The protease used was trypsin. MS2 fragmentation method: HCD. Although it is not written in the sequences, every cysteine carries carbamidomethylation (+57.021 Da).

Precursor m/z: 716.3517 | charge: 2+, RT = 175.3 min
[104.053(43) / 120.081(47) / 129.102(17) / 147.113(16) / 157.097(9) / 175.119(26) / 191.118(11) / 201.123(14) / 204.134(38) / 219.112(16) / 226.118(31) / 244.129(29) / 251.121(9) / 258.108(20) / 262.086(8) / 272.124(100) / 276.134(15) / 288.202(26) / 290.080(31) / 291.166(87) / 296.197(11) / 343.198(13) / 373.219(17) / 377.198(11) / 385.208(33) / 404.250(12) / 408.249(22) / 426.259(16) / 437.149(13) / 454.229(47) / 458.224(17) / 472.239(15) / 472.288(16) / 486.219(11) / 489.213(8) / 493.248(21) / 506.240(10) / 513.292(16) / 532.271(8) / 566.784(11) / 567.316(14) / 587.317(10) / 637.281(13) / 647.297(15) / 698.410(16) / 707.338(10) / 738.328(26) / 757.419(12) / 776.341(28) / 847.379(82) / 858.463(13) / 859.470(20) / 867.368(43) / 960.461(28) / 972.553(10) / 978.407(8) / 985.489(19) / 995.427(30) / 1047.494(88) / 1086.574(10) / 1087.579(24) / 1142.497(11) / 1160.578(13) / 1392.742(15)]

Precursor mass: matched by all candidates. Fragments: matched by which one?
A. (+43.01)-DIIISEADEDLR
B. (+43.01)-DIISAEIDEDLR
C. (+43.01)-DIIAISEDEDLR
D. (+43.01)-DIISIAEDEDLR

Candidate D, (+43.01)-DIISIAEDEDLR. Per candidate, the matched b and y ions number 9 for A, 10 for B, 9 for C and 12 for D.

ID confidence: 99%
Peak assignments:
272.124,b2
1047.494,y9
847.379,y7
454.229,b4-H2O
385.208,b3
244.129,a2
960.461,y8
776.341,y6
288.202,y2
175.119,y1
647.297,y5
472.239,b4
567.316,b5-H2O
1160.578,y10
707.338,prec-H2O++
532.271,y4